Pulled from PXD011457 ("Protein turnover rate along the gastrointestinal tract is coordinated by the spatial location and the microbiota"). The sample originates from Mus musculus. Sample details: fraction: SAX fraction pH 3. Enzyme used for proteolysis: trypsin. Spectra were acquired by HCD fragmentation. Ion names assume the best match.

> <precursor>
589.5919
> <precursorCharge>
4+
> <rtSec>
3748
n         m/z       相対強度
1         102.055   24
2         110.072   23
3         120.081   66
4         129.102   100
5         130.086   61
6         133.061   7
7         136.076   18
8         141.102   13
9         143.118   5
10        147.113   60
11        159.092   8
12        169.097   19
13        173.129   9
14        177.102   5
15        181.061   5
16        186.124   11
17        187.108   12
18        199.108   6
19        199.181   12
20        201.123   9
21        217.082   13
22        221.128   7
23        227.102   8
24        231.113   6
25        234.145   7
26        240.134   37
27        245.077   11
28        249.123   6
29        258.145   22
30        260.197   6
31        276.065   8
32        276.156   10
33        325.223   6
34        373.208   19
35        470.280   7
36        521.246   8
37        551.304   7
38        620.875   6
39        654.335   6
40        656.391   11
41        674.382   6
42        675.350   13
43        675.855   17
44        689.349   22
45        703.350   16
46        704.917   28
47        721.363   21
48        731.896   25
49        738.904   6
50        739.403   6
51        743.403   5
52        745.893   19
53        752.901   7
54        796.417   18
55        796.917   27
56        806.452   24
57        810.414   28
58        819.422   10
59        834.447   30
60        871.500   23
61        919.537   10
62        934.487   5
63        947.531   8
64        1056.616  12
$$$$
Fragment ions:
- y(1)-H2O, 129.102
- y(1)-NH3, 130.086
- immonium Y, 136.076
- y(1), 147.113
- y(2), 234.145
- PAA internal, 240.134
- VAS internal, 258.145
- KPV internal, 325.223
- y(14)^3, 470.280
- b(4), 521.246
- y(12)^2, 620.875
- y(13)^2, 656.391
- b(6)-H2O, 703.350
- y(14)^2, 704.917
- b(6), 721.363
- a(7), 806.452
- b(7), 834.447
- y(8), 871.500
- a(8), 919.537
- b(8), 947.531
- y(10), 1056.616
Shortlist:
* RYNSLSILPAALGKPVRDVASK	fairly high
PTMs: none; Monoisotopic mass: 2354.3434 Da; Share of listed intensity explained: 48%; Bond coverage: 10 of 21; Protein's organism: Mus musculus